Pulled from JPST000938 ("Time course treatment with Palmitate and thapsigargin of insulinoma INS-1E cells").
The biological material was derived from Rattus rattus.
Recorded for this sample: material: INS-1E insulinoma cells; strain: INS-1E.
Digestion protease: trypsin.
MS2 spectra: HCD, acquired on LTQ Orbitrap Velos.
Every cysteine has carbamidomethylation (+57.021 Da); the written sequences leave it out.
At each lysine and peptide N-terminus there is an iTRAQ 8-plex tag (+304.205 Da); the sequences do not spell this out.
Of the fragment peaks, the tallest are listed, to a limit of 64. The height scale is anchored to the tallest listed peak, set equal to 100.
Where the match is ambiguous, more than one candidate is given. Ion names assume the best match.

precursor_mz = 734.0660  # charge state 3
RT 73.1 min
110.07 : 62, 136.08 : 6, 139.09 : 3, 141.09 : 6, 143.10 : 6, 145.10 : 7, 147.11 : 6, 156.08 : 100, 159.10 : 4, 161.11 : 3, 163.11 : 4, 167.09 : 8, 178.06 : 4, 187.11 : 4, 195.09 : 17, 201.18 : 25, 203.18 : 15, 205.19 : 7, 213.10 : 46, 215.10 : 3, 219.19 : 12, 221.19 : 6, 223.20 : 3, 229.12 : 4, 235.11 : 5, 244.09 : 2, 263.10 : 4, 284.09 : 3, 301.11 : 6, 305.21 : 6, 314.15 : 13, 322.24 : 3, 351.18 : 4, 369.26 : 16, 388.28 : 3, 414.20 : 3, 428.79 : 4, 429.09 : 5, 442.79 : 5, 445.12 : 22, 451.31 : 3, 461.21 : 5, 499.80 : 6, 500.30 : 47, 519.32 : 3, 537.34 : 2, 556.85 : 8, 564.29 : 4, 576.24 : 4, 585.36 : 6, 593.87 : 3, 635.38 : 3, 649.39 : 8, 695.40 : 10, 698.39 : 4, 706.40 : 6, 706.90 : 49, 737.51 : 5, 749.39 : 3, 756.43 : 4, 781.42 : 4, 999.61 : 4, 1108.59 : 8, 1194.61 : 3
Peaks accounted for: 110.07: immonium H, 156.08: y1, 187.11: int(DV-CO), 195.09: y2-H2O, 213.10: y2, 215.10: int(DV), 229.12: int(DL), 235.11: int(FD-CO), 244.09: int(QD), 263.10: int(FD), 301.11: int(GQD), 305.21: intact tag, 314.15: y3, 369.26: b1++, 414.20: int(DLGQ), 442.79: b2++, 461.21: y4, 500.30: b3++, 556.85: b4++, 576.24: y5, 585.36: b5++, 649.39: b6++, 698.39: b7-NH3++, 706.90: b7++, 737.51: b1, 756.43: b8++, 999.61: b3
Sequence: KFDLGQDVIDFTGH, confident
Elemental formula: C86[13C]14H154N24[15N]2O29 | Explained intensity: 66% | Bonds covered: 13 of 13 | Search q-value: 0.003 | Precursor neutral mass: 2199.176 Da | Residues whose order the peaks leave open: none